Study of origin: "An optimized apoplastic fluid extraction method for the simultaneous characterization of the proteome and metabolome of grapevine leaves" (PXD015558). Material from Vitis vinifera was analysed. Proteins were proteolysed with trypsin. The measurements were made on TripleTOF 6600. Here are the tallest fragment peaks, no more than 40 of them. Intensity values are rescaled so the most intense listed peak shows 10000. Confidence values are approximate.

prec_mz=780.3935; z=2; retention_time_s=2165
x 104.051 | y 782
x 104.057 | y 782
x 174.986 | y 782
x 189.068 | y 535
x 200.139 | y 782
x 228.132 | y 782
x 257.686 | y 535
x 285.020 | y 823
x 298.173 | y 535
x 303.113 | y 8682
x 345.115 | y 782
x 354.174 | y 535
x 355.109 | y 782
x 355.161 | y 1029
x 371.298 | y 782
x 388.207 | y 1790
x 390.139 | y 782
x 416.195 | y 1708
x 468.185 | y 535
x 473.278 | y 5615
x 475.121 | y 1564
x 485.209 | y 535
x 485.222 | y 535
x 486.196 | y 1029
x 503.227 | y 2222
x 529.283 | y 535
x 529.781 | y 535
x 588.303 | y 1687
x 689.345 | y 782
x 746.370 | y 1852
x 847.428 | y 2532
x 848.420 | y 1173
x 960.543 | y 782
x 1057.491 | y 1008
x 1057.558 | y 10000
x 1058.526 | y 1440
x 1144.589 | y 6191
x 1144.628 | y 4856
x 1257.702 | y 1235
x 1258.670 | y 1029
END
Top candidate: MGNLSPLTGTNGEIR, 0.99
Chemical formula: C64H110N20O23S | Intensity explained: 62% | Observed mass: 1558.772 Da | Residues whose order the peaks leave open: M1-G2, P6-L7, N11-R15
Ions assigned: 104.051 is imm(M) | 189.068 is b2 | 200.139 is int(NL-CO) | 228.132 is int(NL) | 298.173 is int(LSP) | 303.113 is b3 | 416.195 is b4 | 485.222 is b5-H2O | 486.196 is b5-NH3 | 503.227 is b5 | 529.283 is y10^2 | 529.781 is y10^2 isotope | 588.303 is y5 | 689.345 is y6 | 746.370 is y7 | 847.428 is y8 | 848.420 is y8 isotope | 1057.558 is y10 | 1144.589 is y11 | 1257.702 is y12